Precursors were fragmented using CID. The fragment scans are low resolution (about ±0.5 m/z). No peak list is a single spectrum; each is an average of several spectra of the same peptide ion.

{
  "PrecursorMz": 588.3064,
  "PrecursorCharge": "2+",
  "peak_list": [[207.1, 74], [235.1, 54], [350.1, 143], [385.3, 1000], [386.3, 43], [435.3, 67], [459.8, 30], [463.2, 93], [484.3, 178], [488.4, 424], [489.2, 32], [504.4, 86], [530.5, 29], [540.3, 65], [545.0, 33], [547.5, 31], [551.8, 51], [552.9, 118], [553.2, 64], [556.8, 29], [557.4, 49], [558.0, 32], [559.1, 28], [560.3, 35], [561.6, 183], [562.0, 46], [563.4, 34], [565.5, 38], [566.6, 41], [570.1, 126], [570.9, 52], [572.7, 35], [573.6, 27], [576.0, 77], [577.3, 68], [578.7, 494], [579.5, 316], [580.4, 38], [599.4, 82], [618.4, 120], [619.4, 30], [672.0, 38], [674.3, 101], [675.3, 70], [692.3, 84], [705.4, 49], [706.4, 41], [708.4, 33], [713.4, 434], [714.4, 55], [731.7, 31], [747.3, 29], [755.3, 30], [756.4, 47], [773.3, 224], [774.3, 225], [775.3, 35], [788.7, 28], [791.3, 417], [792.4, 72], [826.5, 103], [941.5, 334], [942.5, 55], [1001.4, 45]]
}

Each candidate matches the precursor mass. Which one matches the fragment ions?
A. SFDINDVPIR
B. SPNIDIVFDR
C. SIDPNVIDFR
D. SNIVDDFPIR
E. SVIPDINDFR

The answer is A, SFDINDVPIR. Totals of matched b and y ions: 14 for A, 2 for B, 3 for C, 4 for D and 2 for E.

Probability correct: 99%
Fragment ions: 385.3 -> y3+, 484.3 -> y4+, 599.4 -> y5+, 713.4 -> y6+, 826.5 -> y7+, 941.5 -> y8+, 235.1 -> b2+, 350.1 -> b3+, 463.2 -> b4+, 577.3 -> b5+, 692.3 -> b6+, 791.3 -> b7+, 1001.4 -> b9+, 560.3 -> b5-NH3+, 674.3 -> b6-H2O+, 773.3 -> b7-H2O+, 774.3 -> b7-NH3+, 207.1 -> a2+, 435.3 -> a4+, 386.3 -> y3+ isotope, 714.4 -> y6+ isotope, 775.3 -> b7-NH3+ isotope, 792.4 -> b7+ isotope, 942.5 -> y8+ isotope